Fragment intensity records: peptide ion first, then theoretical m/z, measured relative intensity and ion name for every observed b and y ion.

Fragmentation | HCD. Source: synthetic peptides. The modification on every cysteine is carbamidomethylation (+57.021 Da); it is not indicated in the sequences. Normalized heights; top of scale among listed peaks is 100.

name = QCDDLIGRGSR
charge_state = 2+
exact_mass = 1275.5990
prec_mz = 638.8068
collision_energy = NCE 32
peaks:
175.1190 <20.8> y1
289.0965 <4.2> b2
319.1725 <16.7> y3
379.7352 <91.7> y7++
437.2487 <100.0> y8++
494.7621 <16.7> y9++
519.1504 <8.3> b4
532.2950 <8.3> y5
551.7509 <4.2> b10++
574.7775 <12.5> y10++
758.4631 <16.7> y7
873.4901 <8.3> y8
1102.4946 <8.3> b10

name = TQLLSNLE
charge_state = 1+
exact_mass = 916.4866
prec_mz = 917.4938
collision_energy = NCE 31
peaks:
148.0604 <1.0> y1
230.1135 <89.0> b2
261.1445 <8.0> y2
343.1976 <100.0> b3
375.1874 <3.0> y3
456.2816 <15.0> b4
462.2195 <3.0> y4
543.3137 <5.0> b5
575.3035 <4.0> y5
657.3566 <7.0> b6
688.3876 <3.0> y6
770.4407 <12.0> b7

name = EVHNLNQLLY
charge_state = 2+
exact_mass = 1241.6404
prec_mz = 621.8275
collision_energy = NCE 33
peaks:
182.0812 <27.0> y1
295.1652 <28.0> y2
354.1772 <10.0> b6++
366.1772 <11.0> b3
418.2065 <33.0> b7++
474.7485 <6.0> b8++
480.2201 <15.0> b4
593.3042 <21.0> b5
707.3471 <32.0> b6
835.4057 <100.0> b7
948.4897 <46.0> b8
1061.5739 <4.0> b9

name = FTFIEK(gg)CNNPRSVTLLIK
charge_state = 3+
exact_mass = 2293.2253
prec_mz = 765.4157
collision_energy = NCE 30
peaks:
147.1128 <20.0> y1
249.1234 <28.0> b2
260.1969 <19.0> y2
373.2809 <4.0> y3
396.1918 <8.0> b3
486.3650 <2.0> y4
509.2758 <4.0> b4
513.8372 <8.0> y9++
570.8586 <3.0> y10++
627.8801 <6.0> y11++
707.8954 <30.0> y12++
828.9644 <50.0> y13++
893.4857 <100.0> y14++
904.9410 <5.0> b14++
950.0276 <62.0> y15++
961.4831 <7.0> b15++
1018.0251 <5.0> b16++
1023.5619 <55.0> y16++
1026.6670 <3.0> y9
1074.0857 <8.0> y17++
1074.5671 <12.0> b17++

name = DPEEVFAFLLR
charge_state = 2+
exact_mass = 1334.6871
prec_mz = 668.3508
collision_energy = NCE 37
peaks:
175.1190 <22.0> y1
213.0870 <32.0> b2
288.2030 <7.0> y2
342.1296 <38.0> b3
401.2871 <7.0> y3
471.1722 <33.0> b4
548.3555 <21.0> y4
570.2406 <8.0> b5
619.3926 <37.0> y5
766.4610 <100.0> y6
865.5294 <64.0> y7
994.5720 <50.0> y8
1123.6146 <27.0> y9

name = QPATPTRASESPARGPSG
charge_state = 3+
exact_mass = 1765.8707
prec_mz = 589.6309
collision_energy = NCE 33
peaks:
163.0713 <1.0> y2
226.1186 <2.0> b2
260.1241 <2.0> y3
317.1456 <3.0> y4
321.1719 <9.0> y7++
364.6879 <3.0> y8++
473.2467 <3.0> y5
544.2838 <5.0> y6
586.2944 <3.0> y12++
636.8182 <6.0> y13++
641.3365 <18.0> y7
685.3445 <100.0> y14++
728.3686 <11.0> y8
735.8684 <11.0> y15++
771.3870 <40.0> y16++
819.9133 <6.0> y17++
857.4112 <4.0> y9
944.4432 <2.0> y10
1015.4803 <4.0> y11

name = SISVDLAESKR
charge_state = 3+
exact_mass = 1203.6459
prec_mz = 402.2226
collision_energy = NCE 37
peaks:
175.1190 <63.0> y1
195.6266 <2.0> y3++
201.1234 <67.0> b2
288.1554 <2.0> b3
295.6665 <9.0> y5++
303.2139 <9.0> y2
352.2085 <5.0> y6++
387.2238 <2.0> b4
390.2459 <49.0> y3
409.7220 <6.0> y7++
459.2562 <2.0> y8++
519.2885 <47.0> y4
590.3256 <100.0> y5
686.3719 <4.0> b7
703.4097 <51.0> y6
818.4366 <94.0> y7
917.5051 <1.0> y8

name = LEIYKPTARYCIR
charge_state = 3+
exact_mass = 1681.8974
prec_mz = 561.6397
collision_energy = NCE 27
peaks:
175.1190 <5.0> y1
243.1339 <47.0> b2
356.2180 <10.0> b3
518.7715 <37.0> y8++
519.2813 <21.0> b4
582.8190 <33.0> y9++
664.3506 <84.0> y10++
720.8926 <100.0> y11++
785.4139 <23.0> y12++

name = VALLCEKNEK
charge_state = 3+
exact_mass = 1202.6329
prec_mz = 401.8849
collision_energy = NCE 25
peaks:
147.1128 <5.0> y1
171.1128 <16.0> b2
276.1554 <1.0> y2
390.1983 <4.0> y3
404.1869 <19.0> y6++
460.7289 <44.0> y7++
517.2710 <72.0> y8++
552.7896 <100.0> y9++
647.3359 <9.0> y5
807.3665 <33.0> y6
920.4506 <16.0> y7